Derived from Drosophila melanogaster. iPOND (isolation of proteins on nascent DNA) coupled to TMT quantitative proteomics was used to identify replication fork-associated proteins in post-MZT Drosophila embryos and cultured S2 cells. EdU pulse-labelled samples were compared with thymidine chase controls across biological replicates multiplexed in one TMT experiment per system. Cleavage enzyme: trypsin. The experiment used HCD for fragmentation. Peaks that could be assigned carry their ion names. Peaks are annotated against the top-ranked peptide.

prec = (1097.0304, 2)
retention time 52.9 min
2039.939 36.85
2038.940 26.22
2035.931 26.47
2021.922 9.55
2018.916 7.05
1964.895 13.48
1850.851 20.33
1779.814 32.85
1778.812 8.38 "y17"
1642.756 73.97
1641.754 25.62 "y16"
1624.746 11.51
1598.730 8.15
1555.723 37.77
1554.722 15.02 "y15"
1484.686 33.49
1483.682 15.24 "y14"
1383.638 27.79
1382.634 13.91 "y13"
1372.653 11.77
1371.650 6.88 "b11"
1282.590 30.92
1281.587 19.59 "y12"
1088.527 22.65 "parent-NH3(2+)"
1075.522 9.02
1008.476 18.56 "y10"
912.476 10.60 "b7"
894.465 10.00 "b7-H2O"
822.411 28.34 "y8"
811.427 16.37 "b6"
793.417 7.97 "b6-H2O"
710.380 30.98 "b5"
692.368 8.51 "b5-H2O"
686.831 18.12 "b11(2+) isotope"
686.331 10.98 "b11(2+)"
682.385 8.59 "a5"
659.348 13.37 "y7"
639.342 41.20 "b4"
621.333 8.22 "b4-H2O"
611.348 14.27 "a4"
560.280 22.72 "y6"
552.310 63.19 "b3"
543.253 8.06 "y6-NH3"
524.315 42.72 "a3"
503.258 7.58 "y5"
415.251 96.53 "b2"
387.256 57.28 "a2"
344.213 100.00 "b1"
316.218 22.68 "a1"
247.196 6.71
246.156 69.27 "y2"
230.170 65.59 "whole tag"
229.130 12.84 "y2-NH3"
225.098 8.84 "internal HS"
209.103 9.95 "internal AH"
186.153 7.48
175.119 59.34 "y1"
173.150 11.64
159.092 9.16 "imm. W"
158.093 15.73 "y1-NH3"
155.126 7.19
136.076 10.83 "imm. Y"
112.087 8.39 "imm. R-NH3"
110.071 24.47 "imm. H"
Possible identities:
1. (tmt)-NAHSATTWSGQ(deam)YVGGAEAR | confident
Modifications: a TMT 6/10/11-plex tag on the N-terminus and deamidation on Q11
Error: +0.6 ppm
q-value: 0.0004